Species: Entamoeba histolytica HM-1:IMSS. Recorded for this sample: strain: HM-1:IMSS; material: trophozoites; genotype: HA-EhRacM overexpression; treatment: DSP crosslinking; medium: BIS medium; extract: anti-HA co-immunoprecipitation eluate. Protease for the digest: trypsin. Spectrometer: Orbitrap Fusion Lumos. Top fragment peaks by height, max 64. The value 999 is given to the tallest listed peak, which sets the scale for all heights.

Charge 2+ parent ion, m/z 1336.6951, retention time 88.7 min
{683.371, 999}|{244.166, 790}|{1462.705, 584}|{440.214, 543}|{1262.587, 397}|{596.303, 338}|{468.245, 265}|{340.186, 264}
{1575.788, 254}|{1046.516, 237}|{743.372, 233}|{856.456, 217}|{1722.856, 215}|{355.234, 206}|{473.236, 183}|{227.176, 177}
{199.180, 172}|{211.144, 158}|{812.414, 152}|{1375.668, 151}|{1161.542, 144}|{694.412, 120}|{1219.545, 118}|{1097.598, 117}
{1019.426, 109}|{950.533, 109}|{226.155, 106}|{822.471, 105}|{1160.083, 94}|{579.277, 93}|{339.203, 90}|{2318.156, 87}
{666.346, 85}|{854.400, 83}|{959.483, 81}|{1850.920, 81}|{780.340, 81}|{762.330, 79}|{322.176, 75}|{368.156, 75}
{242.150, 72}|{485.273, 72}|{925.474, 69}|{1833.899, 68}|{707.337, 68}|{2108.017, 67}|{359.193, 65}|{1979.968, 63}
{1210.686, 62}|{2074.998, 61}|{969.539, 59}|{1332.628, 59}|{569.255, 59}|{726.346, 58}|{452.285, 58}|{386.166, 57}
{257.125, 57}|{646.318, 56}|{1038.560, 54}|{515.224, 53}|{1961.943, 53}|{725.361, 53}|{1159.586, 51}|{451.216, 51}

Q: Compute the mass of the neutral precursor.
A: 2671.376 Da, the result of (m/z minus 1.00728) times 2.

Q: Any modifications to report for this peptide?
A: No modification to report.

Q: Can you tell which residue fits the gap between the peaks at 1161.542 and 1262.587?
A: The match is threonine (T): gap 101.045, residue mass 101.048.

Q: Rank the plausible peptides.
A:
- LLQPIEQQFISITDSFEPINDPK, 0.99

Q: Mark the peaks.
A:
- 244.166: y2
- 359.193: y3
- 473.236: y4
- 683.371: y6
- 812.414: y7
- 959.483: y8
- 1046.516: y9
- 1161.542: y10
- 1262.587: y11
- 1375.668: y12
- 1462.705: y13
- 1575.788: y14
- 1722.856: y15
- 1850.920: y16
- 2108.017: y18
- 2318.156: y20
- 1159.586: y20^2+
- 227.176: b2
- 355.234: b3
- 452.285: b4
- 694.412: b6
- 822.471: b7
- 950.533: b8
- 1097.598: b9
- 1210.686: b10
- 226.155: y2-H2O
- 666.346: y6-NH3
- 1833.899: y16-NH3
- 1961.943: y17-NH3
- 199.180: a2
- 211.144: internal-PI
- 242.150: internal-LQ
- 257.125: internal-QQ
- 322.176: internal-PIE-H2O
- 339.203: internal-LQP
- 340.186: internal-PIE
- 368.156: internal-EQQ-H2O
- 386.166: internal-EQQ
- 440.214: internal-PIND
- 468.245: internal-QPIE
- 596.303: internal-PIEQQ
- 743.372: internal-PIEQQF
- 1160.083: y20^2+ isotope